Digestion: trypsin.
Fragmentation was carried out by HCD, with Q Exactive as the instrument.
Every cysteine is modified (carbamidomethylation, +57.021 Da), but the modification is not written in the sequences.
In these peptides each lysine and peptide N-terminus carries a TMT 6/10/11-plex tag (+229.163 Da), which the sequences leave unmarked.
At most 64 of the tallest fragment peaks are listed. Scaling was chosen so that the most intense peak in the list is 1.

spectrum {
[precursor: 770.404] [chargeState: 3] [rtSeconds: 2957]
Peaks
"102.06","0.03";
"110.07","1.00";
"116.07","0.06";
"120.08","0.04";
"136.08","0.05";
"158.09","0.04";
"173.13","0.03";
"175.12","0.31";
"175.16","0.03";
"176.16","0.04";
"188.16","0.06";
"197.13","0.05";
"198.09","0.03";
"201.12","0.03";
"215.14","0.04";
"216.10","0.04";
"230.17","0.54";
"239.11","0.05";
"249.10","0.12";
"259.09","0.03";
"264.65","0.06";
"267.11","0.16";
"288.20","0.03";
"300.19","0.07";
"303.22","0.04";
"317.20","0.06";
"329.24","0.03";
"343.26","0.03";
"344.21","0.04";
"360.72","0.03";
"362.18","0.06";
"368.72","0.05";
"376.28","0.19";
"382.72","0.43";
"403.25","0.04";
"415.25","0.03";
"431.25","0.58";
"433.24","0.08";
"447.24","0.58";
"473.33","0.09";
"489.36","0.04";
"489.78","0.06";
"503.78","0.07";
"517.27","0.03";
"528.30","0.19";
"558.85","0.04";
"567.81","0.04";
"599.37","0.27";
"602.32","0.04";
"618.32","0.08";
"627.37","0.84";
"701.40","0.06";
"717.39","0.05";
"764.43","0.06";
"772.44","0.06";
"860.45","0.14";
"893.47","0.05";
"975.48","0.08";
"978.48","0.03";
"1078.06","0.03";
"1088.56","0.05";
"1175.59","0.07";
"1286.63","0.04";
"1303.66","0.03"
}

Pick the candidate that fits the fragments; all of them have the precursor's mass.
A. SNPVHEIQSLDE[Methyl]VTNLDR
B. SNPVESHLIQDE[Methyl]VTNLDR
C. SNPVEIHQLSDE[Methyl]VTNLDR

A: SNPVHEIQSLDE[Methyl]VTNLDR.

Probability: 0.90
Labelled peaks: 102.06 -> imm(E), 110.07 -> imm(H), 158.09 -> y1-NH3, 173.13 -> internal-SL-CO, 175.12 -> y1, 197.13 -> internal-PV, 198.09 -> internal-QS-H2O, 201.12 -> internal-SL, 216.10 -> internal-QS, 230.17 -> cleaved tag, 239.11 -> internal-HE-CO, 249.10 -> internal-HE-H2O, 259.09 -> internal-DE[Methyl], 267.11 -> internal-HE, 317.20 -> b1, 382.72 -> b5^2+, 403.25 -> a2, 431.25 -> b2, 447.24 -> b6^2+, 503.78 -> b7^2+, 517.27 -> y4, 528.30 -> b3, 567.81 -> b8^2+, 599.37 -> a4, 602.32 -> b9-H2O^2+, 618.32 -> y5, 627.37 -> b4, 717.39 -> y6, 764.43 -> b5, 860.45 -> y7, 893.47 -> b6, 975.48 -> y8, 1088.56 -> y9, 1175.59 -> y10, 1286.63 -> y11-NH3, 1303.66 -> y11